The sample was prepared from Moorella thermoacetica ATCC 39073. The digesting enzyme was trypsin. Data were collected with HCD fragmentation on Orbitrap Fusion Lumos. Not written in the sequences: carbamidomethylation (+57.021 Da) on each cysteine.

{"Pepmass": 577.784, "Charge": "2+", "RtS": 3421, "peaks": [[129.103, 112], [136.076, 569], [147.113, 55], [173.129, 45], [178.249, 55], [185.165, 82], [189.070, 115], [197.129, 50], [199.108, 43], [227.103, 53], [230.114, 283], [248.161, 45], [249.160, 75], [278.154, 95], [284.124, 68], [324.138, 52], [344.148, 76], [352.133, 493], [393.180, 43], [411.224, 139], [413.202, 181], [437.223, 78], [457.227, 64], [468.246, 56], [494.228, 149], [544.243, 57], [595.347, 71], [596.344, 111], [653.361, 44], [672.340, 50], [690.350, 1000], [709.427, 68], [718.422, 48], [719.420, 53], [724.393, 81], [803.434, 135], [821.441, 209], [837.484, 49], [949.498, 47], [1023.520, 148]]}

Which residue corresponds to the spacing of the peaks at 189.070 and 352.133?
Difference 163.063, in line with tyrosine (Y) (residue mass 163.063).

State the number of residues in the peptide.
10 amino acid residues.

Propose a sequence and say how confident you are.
MGYIPVTDMK (0.99)

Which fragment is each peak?
147.113	y1
278.154	y2
393.180	y3
494.228	y4
690.350	y6
803.434	y7
1023.520	y9
189.070	b2
352.133	b3
129.103	y1-H2O
672.340	y6-H2O
324.138	a3
197.129	internal PV
413.202	internal PVTD
544.243	internal PVTDM
136.076	imm. Y